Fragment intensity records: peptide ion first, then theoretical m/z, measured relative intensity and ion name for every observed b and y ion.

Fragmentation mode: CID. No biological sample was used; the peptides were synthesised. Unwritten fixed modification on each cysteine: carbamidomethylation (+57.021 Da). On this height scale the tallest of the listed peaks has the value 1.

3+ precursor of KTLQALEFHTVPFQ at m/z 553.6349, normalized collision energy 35
Ion at 294.145, int. 0.01 y2
Ion at 391.198, int. 0.21 y3
Ion at 534.795, int. 0.02 b9^2
Ion at 542.330, int. 0.02 b5
Ion at 585.319, int. 0.02 b10^2
Ion at 634.854, int. 0.40 b11^2
Ion at 683.380, int. 0.08 b12^2
Ion at 756.914, int. 1.00 b13^2
Ion at 765.901, int. 0.01 y13^2

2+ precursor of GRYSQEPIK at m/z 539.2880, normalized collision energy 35
Ion at 214.130, int. 0.04 b2
Ion at 260.197, int. 0.04 y2
Ion at 357.250, int. 0.48 y3
Ion at 361.167, int. 0.04 b6^2
Ion at 377.193, int. 0.02 b3
Ion at 409.693, int. 0.31 b7^2
Ion at 432.727, int. 0.01 y7^2
Ion at 464.225, int. 0.04 b4
Ion at 466.235, int. 0.06 b8^2
Ion at 486.292, int. 0.16 y4
Ion at 510.777, int. 0.03 y8^2
Ion at 592.284, int. 0.14 b5
Ion at 614.351, int. 0.02 y5
Ion at 701.383, int. 0.04 y6
Ion at 721.326, int. 1.00 b6
Ion at 818.379, int. 0.04 b7
Ion at 864.446, int. 0.13 y7
Ion at 931.463, int. 0.57 b8

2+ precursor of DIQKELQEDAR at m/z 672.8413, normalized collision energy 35
Ion at 229.118, int. 0.10 b2
Ion at 246.156, int. 0.82 y2
Ion at 357.177, int. 0.12 b3
Ion at 361.183, int. 0.09 y3
Ion at 485.272, int. 0.05 b4
Ion at 490.226, int. 0.14 y4
Ion at 494.757, int. 0.21 y8^2
Ion at 550.267, int. 0.68 b9^2
Ion at 558.786, int. 0.26 y9^2
Ion at 614.314, int. 0.20 b5
Ion at 615.328, int. 0.43 y10^2
Ion at 618.284, int. 0.34 y5
Ion at 727.398, int. 0.11 b6
Ion at 731.368, int. 0.61 y6
Ion at 855.457, int. 0.09 b7
Ion at 860.411, int. 1.00 y7
Ion at 984.500, int. 0.10 b8
Ion at 988.506, int. 0.56 y8
Ion at 1099.527, int. 0.97 b9
Ion at 1116.564, int. 0.07 y9
Ion at 1170.564, int. 0.03 b10

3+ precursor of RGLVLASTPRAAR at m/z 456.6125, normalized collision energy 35
Ion at 159.100, int. 0.04 y3^2
Ion at 175.119, int. 0.28 y1
Ion at 213.645, int. 0.04 b4^2
Ion at 237.151, int. 0.03 y4^2
Ion at 246.156, int. 0.01 y2
Ion at 270.187, int. 0.12 b5^2
Ion at 285.677, int. 0.58 y5^2
Ion at 305.705, int. 0.07 b6^2
Ion at 317.193, int. 0.06 y3
Ion at 327.214, int. 0.14 b3
Ion at 336.201, int. 0.13 y6^2
Ion at 349.221, int. 0.04 b7^2
Ion at 379.717, int. 0.22 y7^2
Ion at 399.745, int. 0.16 b8^2
Ion at 415.236, int. 0.10 y8^2
Ion at 426.282, int. 0.35 b4
Ion at 448.272, int. 0.36 b9^2
Ion at 471.778, int. 0.12 y9^2
Ion at 473.294, int. 0.09 y4
Ion at 521.312, int. 0.13 y10^2
Ion at 526.322, int. 0.06 b10^2
Ion at 539.366, int. 0.38 b5
Ion at 561.841, int. 0.06 b11^2
Ion at 570.347, int. 0.45 y5
Ion at 577.854, int. 0.13 y11^2
Ion at 597.359, int. 0.81 b12^2
Ion at 606.365, int. 1.00 y12^2
Ion at 610.404, int. 0.35 b6
Ion at 671.395, int. 0.03 y6
Ion at 697.436, int. 0.16 b7
Ion at 758.427, int. 0.04 y7
Ion at 798.483, int. 0.19 b8
Ion at 829.464, int. 0.01 y8

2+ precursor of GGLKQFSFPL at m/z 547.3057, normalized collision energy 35
Ion at 229.155, int. 0.52 y2
Ion at 376.223, int. 0.10 y3
Ion at 463.255, int. 0.02 y4
Ion at 481.758, int. 0.16 b9^2
Ion at 484.288, int. 0.02 b5
Ion at 490.284, int. 0.03 y8^2
Ion at 518.795, int. 0.03 y9^2
Ion at 610.324, int. 0.02 y5
Ion at 631.356, int. 0.07 b6
Ion at 718.388, int. 0.11 b7
Ion at 738.382, int. 0.03 y6
Ion at 865.457, int. 1.00 b8
Ion at 866.477, int. 0.46 y7

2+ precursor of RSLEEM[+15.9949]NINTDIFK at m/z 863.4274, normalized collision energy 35
Ion at 294.181, int. 0.62 y2
Ion at 407.265, int. 0.50 y3
Ion at 486.267, int. 0.38 b4
Ion at 602.785, int. 0.12 b10^2
Ion at 615.310, int. 0.25 b5
Ion at 620.798, int. 0.25 y10^2
Ion at 623.340, int. 0.12 y5
Ion at 660.298, int. 0.25 b11^2
Ion at 716.840, int. 0.12 b12^2
Ion at 737.383, int. 0.25 y6
Ion at 762.345, int. 0.12 b6
Ion at 989.472, int. 0.50 b8
Ion at 1103.515, int. 0.25 b9
Ion at 1204.563, int. 0.12 b10
Ion at 1240.588, int. 0.12 y10
Ion at 1319.590, int. 1.00 b11
Ion at 1369.630, int. 0.12 y11
Ion at 1432.674, int. 1.00 b12
Ion at 1579.742, int. 0.38 b13

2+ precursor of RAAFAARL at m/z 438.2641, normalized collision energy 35
Ion at 132.102, int. 0.07 y1
Ion at 228.146, int. 0.10 b2
Ion at 288.203, int. 0.05 y2
Ion at 294.666, int. 0.02 b6^2
Ion at 299.183, int. 0.10 b3
Ion at 324.695, int. 0.02 y6^2
Ion at 359.240, int. 0.24 y3
Ion at 360.214, int. 0.02 y7^2
Ion at 430.277, int. 0.78 y4
Ion at 446.251, int. 0.22 b4
Ion at 517.288, int. 0.78 b5
Ion at 577.346, int. 0.20 y5
Ion at 588.325, int. 1.00 b6
Ion at 648.383, int. 0.44 y6
Ion at 719.420, int. 0.71 y7
Ion at 744.426, int. 0.12 b7

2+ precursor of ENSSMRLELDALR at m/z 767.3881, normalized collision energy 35
Ion at 244.093, int. 0.02 b2
Ion at 288.203, int. 0.05 y2
Ion at 359.240, int. 0.76 y3
Ion at 474.267, int. 0.08 y4
Ion at 493.293, int. 0.03 y8^2
Ion at 549.197, int. 0.02 b5
Ion at 558.813, int. 0.03 y9^2
Ion at 587.351, int. 0.21 y5
Ion at 588.272, int. 0.08 b10^2
Ion at 602.329, int. 0.08 y10^2
Ion at 623.790, int. 0.02 b11^2
Ion at 645.845, int. 0.08 y11^2
Ion at 680.332, int. 0.02 b12^2
Ion at 702.867, int. 0.56 y12^2
Ion at 705.298, int. 0.11 b6
Ion at 716.394, int. 0.10 y6
Ion at 818.383, int. 0.05 b7
Ion at 829.478, int. 0.18 y7
Ion at 947.425, int. 0.18 b8
Ion at 1060.509, int. 0.10 b9
Ion at 1175.536, int. 1.00 b10
Ion at 1203.651, int. 0.02 y10
Ion at 1246.573, int. 0.08 b11
Ion at 1290.683, int. 0.03 y11
Ion at 1359.657, int. 0.16 b12
Ion at 1404.726, int. 0.02 y12

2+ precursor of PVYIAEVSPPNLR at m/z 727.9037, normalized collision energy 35
Ion at 360.192, int. 0.08 b3
Ion at 473.276, int. 0.07 b4
Ion at 499.299, int. 0.03 y4
Ion at 544.313, int. 0.10 b5
Ion at 596.352, int. 1.00 y5
Ion at 629.843, int. 0.02 y11^2
Ion at 673.356, int. 0.18 b6
Ion at 683.383, int. 0.55 y6
Ion at 772.424, int. 0.32 b7
Ion at 782.452, int. 0.20 y7
Ion at 859.456, int. 0.60 b8
Ion at 911.495, int. 0.21 y8
Ion at 982.532, int. 0.24 y9
Ion at 1095.616, int. 0.06 y10
Ion at 1258.679, int. 0.06 y11
Ion at 1280.688, int. 0.02 b12

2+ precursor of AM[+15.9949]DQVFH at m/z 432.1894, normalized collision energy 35
Ion at 156.077, int. 0.10 y1
Ion at 219.080, int. 0.19 b2
Ion at 303.145, int. 0.19 y2
Ion at 334.107, int. 0.08 b3
Ion at 396.671, int. 0.31 y6^2
Ion at 402.214, int. 0.15 y3
Ion at 462.165, int. 0.06 b4
Ion at 530.272, int. 0.10 y4
Ion at 561.234, int. 0.08 b5
Ion at 645.299, int. 1.00 y5
Ion at 708.302, int. 0.06 b6
Ion at 792.334, int. 0.01 y6

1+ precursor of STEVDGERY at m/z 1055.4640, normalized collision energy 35
Ion at 338.182, int. 0.06 y2
Ion at 524.246, int. 1.00 y4
Ion at 639.273, int. 0.02 y5
Ion at 718.289, int. 0.01 b7
Ion at 738.342, int. 0.20 y6
Ion at 867.384, int. 0.02 y7
Ion at 874.390, int. 0.13 b8

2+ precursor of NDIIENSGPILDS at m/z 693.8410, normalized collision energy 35
Ion at 221.077, int. 0.04 y2
Ion at 334.161, int. 0.08 y3
Ion at 343.161, int. 0.21 b3
Ion at 456.245, int. 0.15 b4
Ion at 544.298, int. 0.06 y5
Ion at 585.288, int. 1.00 b5
Ion at 601.319, int. 0.12 y6
Ion at 699.331, int. 0.02 b6
Ion at 786.363, int. 0.08 b7
Ion at 802.394, int. 0.25 y8
Ion at 843.384, int. 0.04 b8
Ion at 931.437, int. 0.27 y9
Ion at 1044.521, int. 0.10 y10
Ion at 1053.521, int. 0.25 b10
Ion at 1166.605, int. 0.15 b11